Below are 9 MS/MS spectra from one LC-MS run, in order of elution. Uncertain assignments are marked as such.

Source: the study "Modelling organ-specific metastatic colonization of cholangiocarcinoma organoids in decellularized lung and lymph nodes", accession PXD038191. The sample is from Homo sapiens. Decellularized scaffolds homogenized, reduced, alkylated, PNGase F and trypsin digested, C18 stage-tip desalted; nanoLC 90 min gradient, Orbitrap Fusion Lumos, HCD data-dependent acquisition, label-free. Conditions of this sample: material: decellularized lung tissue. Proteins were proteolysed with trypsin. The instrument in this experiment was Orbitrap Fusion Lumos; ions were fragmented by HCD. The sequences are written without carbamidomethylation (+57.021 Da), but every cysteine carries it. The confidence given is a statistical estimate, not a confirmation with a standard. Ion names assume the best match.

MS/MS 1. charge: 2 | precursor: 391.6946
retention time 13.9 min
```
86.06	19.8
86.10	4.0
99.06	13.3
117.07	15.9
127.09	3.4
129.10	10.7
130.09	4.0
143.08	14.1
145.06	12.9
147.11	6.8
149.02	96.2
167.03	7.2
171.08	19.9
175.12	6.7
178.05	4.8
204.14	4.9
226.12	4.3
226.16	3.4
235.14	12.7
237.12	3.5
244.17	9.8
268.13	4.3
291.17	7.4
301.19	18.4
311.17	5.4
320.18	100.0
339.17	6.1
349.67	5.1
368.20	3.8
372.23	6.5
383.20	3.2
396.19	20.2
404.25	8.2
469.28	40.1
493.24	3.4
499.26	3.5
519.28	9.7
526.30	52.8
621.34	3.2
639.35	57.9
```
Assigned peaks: -
Top hit: no reliable match
Precursor neutral mass: 781.375 Da

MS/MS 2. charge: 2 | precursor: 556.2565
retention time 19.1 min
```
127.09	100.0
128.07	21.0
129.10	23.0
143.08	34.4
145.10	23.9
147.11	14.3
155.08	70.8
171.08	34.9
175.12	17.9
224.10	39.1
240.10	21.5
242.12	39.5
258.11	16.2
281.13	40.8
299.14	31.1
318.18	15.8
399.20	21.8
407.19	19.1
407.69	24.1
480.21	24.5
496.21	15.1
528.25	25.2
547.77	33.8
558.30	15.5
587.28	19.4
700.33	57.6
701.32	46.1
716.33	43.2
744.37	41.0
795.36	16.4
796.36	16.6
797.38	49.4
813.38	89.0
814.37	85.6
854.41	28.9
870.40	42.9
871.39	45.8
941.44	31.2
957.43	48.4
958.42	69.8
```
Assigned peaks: 127.09 [a2], 129.10 [y1-H2O], 143.08 [int GP[Oxidation]-CO], 147.11 [y1], 155.08 [b2], 171.08 [int GP[Oxidation]], 224.10 [b3-H2O], 240.10 [int SGP[Oxidation]-H2O], 242.12 [b3], 258.11 [int SGP[Oxidation]], 281.13 [b4-H2O], 299.14 [b4], 318.18 [y3], 407.19 [y8++], 496.21 [int P[Oxidation]P[Oxidation]GPD], 587.28 [y6], 700.33 [y7], 795.36 [y8-H2O], 796.36 [y8-NH3], 813.38 [y8], 870.40 [y9], 957.43 [y10]
Top hit: GPSGP[Oxidation]P[Oxidation]GPDGNK [0.60]; GPSGPP[Oxidation]GP[Oxidation]DGNK [0.10]
These differ only in where the modification sits.
Precursor neutral mass: 1110.498 Da

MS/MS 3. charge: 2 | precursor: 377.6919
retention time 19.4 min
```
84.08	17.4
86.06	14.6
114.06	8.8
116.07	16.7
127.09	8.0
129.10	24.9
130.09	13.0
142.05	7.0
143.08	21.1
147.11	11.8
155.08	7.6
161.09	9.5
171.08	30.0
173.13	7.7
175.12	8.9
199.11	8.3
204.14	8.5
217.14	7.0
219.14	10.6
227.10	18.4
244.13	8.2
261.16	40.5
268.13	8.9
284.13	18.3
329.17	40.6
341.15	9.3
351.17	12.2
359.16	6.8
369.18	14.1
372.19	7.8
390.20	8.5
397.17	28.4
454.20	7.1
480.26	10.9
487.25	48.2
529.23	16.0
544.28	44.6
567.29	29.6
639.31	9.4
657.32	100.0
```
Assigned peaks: -
Top hit: no confident match
Precursor neutral mass: 753.369 Da

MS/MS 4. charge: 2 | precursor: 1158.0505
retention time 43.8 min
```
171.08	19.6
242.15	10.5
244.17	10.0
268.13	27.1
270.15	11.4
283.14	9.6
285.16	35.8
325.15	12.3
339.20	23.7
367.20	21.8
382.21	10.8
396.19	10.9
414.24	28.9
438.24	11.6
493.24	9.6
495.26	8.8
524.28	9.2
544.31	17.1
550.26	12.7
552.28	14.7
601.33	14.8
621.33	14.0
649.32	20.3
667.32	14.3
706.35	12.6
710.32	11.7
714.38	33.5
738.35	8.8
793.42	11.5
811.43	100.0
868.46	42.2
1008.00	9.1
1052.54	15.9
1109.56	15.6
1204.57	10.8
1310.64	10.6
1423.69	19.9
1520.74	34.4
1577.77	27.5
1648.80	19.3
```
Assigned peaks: 171.08 [int P[Oxidation]G], 268.13 [int GPP[Oxidation]], 270.15 [int P[Oxidation]GV], 285.16 [int QGV], 325.15 [int GGPP[Oxidation]], 367.20 [int PP[Oxidation]GV], 414.24 [y4-NH3], 438.24 [int PP[Oxidation]GVA], 495.26 [int PP[Oxidation]GVAG], 544.31 [y5], 601.33 [y6], 714.38 [y7], 738.35 [b9], 811.43 [y8], 868.46 [y9], 1008.00 [y23++], 1052.54 [y11], 1109.56 [y12], 1310.64 [y15], 1423.69 [y16], 1520.74 [y17], 1577.77 [y18], 1648.80 [y19]
Top hit: GEGGPP[Oxidation]GVAGPP[Oxidation]GGSGP[Oxidation]AGPP[Oxidation]GP[Oxidation]QGVK [0.65]
Precursor neutral mass: 2314.086 Da

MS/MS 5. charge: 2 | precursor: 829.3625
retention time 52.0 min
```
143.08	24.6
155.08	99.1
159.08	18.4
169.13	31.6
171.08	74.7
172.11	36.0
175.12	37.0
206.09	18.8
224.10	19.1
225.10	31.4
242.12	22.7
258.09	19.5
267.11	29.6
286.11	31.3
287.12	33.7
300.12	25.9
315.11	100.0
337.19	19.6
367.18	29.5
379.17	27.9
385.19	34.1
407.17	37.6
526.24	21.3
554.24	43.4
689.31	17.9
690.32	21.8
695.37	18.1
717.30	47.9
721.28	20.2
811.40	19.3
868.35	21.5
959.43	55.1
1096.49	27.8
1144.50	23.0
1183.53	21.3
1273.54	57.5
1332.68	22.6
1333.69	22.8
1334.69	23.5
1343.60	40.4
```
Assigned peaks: 143.08 [y2-H2O], 155.08 [b2], 287.12 [a3], 315.11 [b3], 367.18 [y4-H2O], 385.19 [y4], 407.17 [int PDGH], 554.24 [int PDGHF], 717.30 [int PDGHFY], 721.28 [b7], 868.35 [b8], 1144.50 [b10], 1273.54 [b11], 1343.60 [y12]
Top hit: GPCPDGHFYLEHSAA [0.75]
Precursor neutral mass: 1656.710 Da

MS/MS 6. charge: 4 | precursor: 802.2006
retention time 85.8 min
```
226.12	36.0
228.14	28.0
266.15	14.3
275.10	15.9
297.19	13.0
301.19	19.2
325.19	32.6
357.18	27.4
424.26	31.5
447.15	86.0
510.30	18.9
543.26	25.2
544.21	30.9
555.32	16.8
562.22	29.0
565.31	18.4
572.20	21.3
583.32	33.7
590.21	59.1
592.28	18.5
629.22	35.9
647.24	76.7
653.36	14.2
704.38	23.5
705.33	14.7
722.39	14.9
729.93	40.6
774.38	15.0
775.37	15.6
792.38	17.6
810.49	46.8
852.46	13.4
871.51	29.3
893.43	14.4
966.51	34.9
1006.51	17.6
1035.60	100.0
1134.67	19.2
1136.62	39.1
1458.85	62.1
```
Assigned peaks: 226.12 [int PGA], 228.14 [int GLG], 301.19 [y3], 325.19 [int VPQ], 424.26 [int VVPQ], 510.30 [int PGAGVK], 555.32 [a8], 565.31 [b8-H2O], 583.32 [b8], 729.93 [y16++], 810.49 [y9], 852.46 [b11], 871.51 [y19++], 966.51 [b13], 1035.60 [y11], 1134.67 [y12], 1136.62 [b15], 1458.85 [y16]
Top hit: AGAGLGGVP[Oxidation]GVGGLGVSAAPSVPGAVVPQPGAGVKPGK [0.40]
Precursor neutral mass: 3204.773 Da

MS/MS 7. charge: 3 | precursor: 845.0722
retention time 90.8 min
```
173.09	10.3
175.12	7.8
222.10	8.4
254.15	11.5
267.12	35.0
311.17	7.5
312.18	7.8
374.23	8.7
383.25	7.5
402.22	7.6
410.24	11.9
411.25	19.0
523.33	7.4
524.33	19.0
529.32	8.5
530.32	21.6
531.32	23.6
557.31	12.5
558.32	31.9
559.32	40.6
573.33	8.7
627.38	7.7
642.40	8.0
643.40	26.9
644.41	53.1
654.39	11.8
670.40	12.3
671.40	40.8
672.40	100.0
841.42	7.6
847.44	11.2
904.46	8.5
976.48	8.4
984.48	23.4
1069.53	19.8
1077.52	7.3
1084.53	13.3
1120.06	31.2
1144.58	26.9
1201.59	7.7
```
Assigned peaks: 175.12 [y1], 267.12 [a2], 847.44 [y13++], 904.46 [y14++], 984.48 [y15++], 1069.53 [y17++], 1120.06 [y18++], 1144.58 [y9-H2O], 1201.59 [y19++]
Top hit: MYTGLCNFVERW[Oxidation]DQLTLSQR [0.35]
Precursor neutral mass: 2532.195 Da

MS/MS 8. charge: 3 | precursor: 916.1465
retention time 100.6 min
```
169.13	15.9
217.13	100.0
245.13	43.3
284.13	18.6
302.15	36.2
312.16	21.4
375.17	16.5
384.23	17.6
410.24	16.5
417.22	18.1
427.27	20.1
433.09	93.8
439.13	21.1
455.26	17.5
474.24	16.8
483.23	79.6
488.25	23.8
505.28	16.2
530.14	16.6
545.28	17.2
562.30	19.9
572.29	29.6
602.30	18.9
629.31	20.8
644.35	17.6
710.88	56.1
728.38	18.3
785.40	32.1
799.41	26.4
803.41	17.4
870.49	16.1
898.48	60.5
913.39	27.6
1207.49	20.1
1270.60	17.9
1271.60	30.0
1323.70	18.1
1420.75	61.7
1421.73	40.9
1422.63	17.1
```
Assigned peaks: 629.31 [b6], 710.88 [y13++], 1323.70 [y12], 1420.75 [y13]
Top hit: IADTN[Deamidated]ITSIPQ[Deamidated]GLPPSLTELHLDGNK [0.45]
Precursor neutral mass: 2745.418 Da

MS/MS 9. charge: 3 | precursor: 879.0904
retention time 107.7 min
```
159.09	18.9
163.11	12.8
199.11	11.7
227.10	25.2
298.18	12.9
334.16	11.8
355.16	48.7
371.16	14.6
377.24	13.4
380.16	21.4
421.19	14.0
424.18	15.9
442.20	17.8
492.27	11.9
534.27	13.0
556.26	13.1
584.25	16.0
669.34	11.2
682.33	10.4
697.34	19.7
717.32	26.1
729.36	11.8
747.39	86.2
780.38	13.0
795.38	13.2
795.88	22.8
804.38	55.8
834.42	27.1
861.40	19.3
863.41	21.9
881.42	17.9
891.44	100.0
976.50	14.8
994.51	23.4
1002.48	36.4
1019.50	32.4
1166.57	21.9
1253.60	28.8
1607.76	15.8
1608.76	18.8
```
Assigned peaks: -
Top hit: unidentified
Precursor neutral mass: 2634.249 Da